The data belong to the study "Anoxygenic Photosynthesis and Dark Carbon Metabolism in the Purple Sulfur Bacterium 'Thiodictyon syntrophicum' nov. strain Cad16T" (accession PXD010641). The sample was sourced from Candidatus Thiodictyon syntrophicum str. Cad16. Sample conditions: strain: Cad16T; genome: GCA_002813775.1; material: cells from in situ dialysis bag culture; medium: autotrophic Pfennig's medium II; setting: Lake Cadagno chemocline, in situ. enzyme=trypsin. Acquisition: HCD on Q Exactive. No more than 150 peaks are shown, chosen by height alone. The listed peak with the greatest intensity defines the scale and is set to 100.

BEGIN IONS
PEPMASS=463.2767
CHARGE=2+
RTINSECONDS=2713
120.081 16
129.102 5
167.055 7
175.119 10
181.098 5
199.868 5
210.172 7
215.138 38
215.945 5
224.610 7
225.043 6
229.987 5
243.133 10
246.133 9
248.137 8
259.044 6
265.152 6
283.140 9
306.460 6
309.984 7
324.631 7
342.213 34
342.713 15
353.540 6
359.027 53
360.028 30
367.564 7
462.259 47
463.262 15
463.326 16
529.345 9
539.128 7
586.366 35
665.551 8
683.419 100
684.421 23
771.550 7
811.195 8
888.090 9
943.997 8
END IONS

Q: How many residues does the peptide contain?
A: It contains 8 residues.

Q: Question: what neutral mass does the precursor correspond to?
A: 924.539 Da. Working: subtract the proton mass 1.00728 from the m/z, then multiply by 2.

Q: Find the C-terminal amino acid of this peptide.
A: Arginine, written R.

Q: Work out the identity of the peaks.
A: 175.119 (y1), 215.138 (a2), 243.133 (b2), 283.140 (int. PGQ), 342.213 (y6++), 342.713 (y6++ iso1), 529.345 (y4), 586.366 (y5), 683.419 (y6), 684.421 (y6 iso1)

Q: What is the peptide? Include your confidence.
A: IEPGQLLR
Reliability: secure

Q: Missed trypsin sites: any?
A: No missed cleavages.

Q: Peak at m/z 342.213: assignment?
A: The signal at m/z 342.213 corresponds to y6++, namely the last 6 residues (PGQLLR), charge 2+.